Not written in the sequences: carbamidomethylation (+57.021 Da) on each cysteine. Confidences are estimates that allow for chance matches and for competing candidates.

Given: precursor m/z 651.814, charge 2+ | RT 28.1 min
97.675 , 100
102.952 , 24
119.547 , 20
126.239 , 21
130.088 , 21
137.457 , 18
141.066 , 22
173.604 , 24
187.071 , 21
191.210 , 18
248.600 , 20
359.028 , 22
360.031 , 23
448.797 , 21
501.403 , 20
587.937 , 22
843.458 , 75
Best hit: DADGTPPSLHHR (prob. 60%)
Neutral mass: 1301.613 Da
Assignments:
97.675 , 100 "?"
102.952 , 24 "?"
119.547 , 20 "?"
126.239 , 21 "?"
130.088 , 21 "?"
137.457 , 18 "?"
141.066 , 22 "?"
173.604 , 24 "?"
187.071 , 21 "b2"
191.210 , 18 "?"
248.600 , 20 "?"
359.028 , 22 "?"
360.031 , 23 "?"
448.797 , 21 "?"
501.403 , 20 "?"
587.937 , 22 "?"
843.458 , 75 "y7"

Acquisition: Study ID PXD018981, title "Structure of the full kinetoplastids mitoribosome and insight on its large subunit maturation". Species in the dataset: Leishmania tarentolae and Trypanosoma cruzi cruzi. Proteins precipitated in cold ammonium acetate/methanol, digested with trypsin, analysed by nanoLC-MS/MS on a Q Exactive Plus with EASY-nanoLC 1000, label-free. Digestion: trypsin. The fragmentation method was HCD.